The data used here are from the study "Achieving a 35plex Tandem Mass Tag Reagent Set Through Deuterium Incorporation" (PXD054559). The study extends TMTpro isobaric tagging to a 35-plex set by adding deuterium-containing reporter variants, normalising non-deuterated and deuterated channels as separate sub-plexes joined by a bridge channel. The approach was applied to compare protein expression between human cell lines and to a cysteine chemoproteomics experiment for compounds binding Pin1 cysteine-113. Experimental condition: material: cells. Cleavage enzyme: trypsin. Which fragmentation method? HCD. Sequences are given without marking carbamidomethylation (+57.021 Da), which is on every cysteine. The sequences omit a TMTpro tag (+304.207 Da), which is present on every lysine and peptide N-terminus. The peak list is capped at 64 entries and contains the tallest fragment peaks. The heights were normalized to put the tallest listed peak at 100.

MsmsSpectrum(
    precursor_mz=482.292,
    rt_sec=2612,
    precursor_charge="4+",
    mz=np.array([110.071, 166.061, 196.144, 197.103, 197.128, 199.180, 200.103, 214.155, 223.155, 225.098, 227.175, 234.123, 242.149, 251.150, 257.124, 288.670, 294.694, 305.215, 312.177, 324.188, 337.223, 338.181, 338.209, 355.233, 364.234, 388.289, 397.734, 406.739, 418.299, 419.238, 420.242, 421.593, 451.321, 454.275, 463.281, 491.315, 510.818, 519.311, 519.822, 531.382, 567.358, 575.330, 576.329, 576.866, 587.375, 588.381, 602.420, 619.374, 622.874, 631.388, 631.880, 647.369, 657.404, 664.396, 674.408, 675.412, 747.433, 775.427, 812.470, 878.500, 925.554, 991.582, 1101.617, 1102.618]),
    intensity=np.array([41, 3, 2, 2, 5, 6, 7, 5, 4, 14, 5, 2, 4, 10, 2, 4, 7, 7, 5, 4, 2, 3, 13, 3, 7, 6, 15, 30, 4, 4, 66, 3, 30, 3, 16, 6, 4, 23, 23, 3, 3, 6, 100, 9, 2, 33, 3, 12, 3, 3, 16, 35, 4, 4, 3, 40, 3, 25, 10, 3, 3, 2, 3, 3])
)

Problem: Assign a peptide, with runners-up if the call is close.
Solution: DVGAQILLHSHK 0.99

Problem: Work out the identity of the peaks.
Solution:
  576.329 b3
  420.242 b1
  110.071 Imm-H
  675.412 y3
  647.369 b4
  588.381 y2
  406.739 y4^2
  451.321 y1
  775.427 b5
  519.311 b2
  519.822 y6^2
  631.880 y8-17^2
  463.281 y5^2
  397.734 y4-18^2
  225.098 internal HS
  338.209 y3^2
  619.374 a4
  251.150 internal LH
  812.470 y4
  200.103 internal AQ
  305.215 intact tag
  364.234 internal LLH
  294.694 y2^2
  199.180 internal IL-28
  491.315 a2
  227.175 internal IL
  214.155 internal QI-28
  510.818 y6-18^2
  242.149 internal QI
  223.155 internal LH-28
  657.404 y3-18
  747.433 a5
  631.388 y8-18^2
  454.275 y5-18^2
  338.181 internal LHS
  355.233 internal QIL
  567.358 y7-18^2
  925.554 y5
  197.103 internal HS-28
  257.124 internal GAQ

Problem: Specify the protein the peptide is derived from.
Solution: Cytosolic non-specific dipeptidase (CNDP2, Q96KP4), residues 290 to 301.

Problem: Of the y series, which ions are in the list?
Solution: y1, y2, y3, y4, y5 and y6.

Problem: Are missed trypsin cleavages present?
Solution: Count: 0.